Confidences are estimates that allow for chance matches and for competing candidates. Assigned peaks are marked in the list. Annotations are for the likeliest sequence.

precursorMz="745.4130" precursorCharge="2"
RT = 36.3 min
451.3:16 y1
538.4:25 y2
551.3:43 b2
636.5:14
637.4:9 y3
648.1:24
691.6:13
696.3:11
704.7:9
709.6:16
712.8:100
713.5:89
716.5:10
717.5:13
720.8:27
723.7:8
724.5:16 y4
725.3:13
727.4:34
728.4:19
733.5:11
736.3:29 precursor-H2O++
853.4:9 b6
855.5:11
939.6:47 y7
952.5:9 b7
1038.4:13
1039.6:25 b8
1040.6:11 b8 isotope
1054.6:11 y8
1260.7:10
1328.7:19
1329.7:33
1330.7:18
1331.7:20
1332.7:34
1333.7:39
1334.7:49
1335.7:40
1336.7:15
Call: (tmtpro)-MDSAGSVSK(tmtpro) [0.99]
Molecular formula: C50[13C]14H110N12[15N]4O21S; Theoretical neutral mass: 1488.8103 Da; Intensity explained: 26%; Bond coverage: 6 of 8; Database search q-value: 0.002; Protein: Erlin-2 (ERLIN2, O94905); Precursor neutral mass: 1488.811 Da; Cleavage: one end was not made by the enzyme; Stretches of unproven order: S3-G5

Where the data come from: Source organism: Homo sapiens. Sample conditions: material: retina (macular punch inferior to fovea); mixed in multiplex: post-mortem interval 12 h and 18 h, 7 donors; fraction: high pH fraction 26% acetonitrile. Peptides were produced with trypsin as the protease. Run on Orbitrap Eclipse, fragmented with CID. Fragment m/z values are accurate only to about 0.5.